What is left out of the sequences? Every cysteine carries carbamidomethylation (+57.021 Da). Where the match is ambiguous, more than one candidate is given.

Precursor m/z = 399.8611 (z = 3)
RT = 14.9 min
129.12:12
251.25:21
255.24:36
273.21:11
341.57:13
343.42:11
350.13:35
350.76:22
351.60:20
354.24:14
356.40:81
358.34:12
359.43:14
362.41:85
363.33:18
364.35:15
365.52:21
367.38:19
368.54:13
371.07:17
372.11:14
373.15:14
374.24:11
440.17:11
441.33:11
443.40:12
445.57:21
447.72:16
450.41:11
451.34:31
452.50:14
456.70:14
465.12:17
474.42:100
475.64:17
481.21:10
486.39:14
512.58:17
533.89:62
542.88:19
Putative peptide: LHTEEHFER
Probability: 0.90
Other candidates: none found
Chemical formula: C52H76N16O17
Calculated mass: 1196.5574 Da
Backbone bonds with an ion: 6 of 8
Observed mass: 1196.561 Da
Residues the ladder does not order: T3-E4, E5-H6
Labelled peaks:
| m/z | ion |
|---|---|
| 251.25 | b2 |
| 359.43 | y5 2+ |
| 362.41 | y8 3+ |
| 447.72 | b7 2+ |
| 451.34 | y3 |
| 474.42 | y7 2+ |
| 481.21 | b4 |
| 512.58 | b8 2+ |
| 542.88 | y8 2+ |

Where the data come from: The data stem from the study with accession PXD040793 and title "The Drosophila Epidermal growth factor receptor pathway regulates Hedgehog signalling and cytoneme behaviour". Sampled organism(s): Drosophila melanogaster. Protease for the digest: trypsin. These are CID spectra acquired on LTQ Orbitrap Velos. Expect fragment mass errors of up to 0.5 m/z.